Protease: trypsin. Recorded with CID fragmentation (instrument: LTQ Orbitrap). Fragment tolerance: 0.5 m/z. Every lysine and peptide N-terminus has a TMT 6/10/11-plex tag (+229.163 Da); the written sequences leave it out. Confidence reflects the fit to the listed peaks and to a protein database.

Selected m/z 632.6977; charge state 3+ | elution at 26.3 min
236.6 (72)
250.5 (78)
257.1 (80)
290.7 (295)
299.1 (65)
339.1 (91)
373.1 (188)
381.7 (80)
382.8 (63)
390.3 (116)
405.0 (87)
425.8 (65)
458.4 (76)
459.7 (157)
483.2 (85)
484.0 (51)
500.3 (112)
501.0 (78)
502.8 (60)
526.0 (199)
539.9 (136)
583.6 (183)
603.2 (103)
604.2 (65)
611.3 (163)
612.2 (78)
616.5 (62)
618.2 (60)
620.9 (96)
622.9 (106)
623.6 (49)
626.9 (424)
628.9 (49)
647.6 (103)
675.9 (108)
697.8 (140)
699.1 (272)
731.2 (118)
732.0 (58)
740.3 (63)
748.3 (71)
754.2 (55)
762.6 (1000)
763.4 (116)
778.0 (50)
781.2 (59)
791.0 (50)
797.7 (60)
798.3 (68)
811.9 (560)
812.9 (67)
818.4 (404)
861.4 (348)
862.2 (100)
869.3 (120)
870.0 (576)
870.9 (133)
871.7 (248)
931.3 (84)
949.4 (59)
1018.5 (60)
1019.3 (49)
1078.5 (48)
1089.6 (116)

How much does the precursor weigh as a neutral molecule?
Computed: 1895.071 Da. Method: (m/z − 1.00728) × 3.

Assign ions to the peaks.
603.2: y_5
818.4: y_7 +SQ
1018.5: y_9 +SL
1089.6: y_10 +A
699.1: y_13++ +PPI
500.3: b_2 +NR
299.1: b_3++ +P
1078.5: b_8
539.9: b_8++
583.6: b_9++ +S
647.6: b_10++ +Q
697.8: b_11++ +T
762.6: b_12++ +E
811.9: b_13++ +V
861.4: b_14++ +V
257.1: y_2-NH3
483.2: b_7++ or b_2-NH3
626.9: parent-H2O+++
1019.3: y_9 isotope

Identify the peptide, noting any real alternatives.
NRPPIASLSQTEVVR
P(correct): 0.99
Also possible: none close

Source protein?
Kinesin-like protein KIF14 (KIF14, Q15058), residues 217 to 231.

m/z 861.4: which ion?
That peak, m/z 861.4, is b_14++: the first 14 residues (NRPPIASLSQTEVV), charge 2+.

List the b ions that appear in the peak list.
b2, b3, b8, b9, b10, b11, b12, b13 and b14.

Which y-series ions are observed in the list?
y5, y7, y9, y10 and y13.